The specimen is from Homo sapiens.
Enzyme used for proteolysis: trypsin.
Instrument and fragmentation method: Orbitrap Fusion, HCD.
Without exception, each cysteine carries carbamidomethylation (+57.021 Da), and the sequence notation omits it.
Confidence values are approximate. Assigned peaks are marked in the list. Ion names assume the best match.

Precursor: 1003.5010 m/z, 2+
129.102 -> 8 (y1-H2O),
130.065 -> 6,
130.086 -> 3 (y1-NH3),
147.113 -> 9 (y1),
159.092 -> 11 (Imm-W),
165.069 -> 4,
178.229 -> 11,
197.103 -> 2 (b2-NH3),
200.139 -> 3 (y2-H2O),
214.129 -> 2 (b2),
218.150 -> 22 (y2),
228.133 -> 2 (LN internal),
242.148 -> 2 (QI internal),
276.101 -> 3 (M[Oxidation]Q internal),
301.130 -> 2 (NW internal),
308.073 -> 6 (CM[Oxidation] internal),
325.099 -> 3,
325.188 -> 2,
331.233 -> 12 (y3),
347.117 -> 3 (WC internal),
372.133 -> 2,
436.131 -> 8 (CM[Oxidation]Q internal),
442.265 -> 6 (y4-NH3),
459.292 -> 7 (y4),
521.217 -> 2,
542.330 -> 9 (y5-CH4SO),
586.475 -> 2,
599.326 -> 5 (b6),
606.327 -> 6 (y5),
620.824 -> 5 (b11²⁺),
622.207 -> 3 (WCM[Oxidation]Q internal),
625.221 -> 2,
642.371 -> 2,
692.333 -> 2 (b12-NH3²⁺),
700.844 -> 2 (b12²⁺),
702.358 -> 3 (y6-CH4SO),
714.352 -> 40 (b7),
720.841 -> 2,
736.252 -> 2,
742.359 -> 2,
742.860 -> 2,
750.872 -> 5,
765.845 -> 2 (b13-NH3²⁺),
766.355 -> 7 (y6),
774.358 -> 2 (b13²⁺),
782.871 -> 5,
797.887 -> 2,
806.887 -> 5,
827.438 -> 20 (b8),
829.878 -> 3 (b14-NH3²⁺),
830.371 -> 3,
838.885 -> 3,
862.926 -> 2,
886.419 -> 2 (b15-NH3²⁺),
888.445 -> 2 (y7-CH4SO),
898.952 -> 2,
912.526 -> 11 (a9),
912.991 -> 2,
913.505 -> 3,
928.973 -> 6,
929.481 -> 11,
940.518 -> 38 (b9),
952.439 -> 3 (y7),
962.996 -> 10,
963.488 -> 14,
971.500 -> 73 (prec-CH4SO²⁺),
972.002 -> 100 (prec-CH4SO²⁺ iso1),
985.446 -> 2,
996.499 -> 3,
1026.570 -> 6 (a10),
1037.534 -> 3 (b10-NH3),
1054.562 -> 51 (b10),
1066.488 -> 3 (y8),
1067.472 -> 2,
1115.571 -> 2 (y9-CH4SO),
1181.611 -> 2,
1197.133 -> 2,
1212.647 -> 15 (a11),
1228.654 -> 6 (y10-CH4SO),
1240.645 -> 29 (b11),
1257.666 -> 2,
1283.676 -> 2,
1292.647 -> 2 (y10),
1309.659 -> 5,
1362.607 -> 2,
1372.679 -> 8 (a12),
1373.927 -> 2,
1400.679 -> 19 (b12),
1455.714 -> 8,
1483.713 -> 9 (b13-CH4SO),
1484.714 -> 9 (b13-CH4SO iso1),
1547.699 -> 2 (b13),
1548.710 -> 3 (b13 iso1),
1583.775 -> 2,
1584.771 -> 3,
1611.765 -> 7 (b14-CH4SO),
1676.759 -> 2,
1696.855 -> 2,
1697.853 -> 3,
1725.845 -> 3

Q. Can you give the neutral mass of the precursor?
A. 2004.987 Da; that is (m/z − 1.00728) times 2.

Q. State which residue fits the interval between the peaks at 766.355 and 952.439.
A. The residue matching the gap of 186.084 is tryptophan (W), residue mass 186.079.

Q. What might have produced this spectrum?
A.
  GRLGSQDLLNWCM[Oxidation]QIAK	very high, 99%

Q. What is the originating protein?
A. Receptor tyrosine-protein kinase erbB-2 (ERBB2, P04626), residues 815 to 831.

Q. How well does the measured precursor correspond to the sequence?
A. The calculated value is m/z 1003.5010, and the resulting error is 0.0 ppm.

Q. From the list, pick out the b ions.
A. b2, b6, b7, b8, b9, b10, b11, b12 and b13.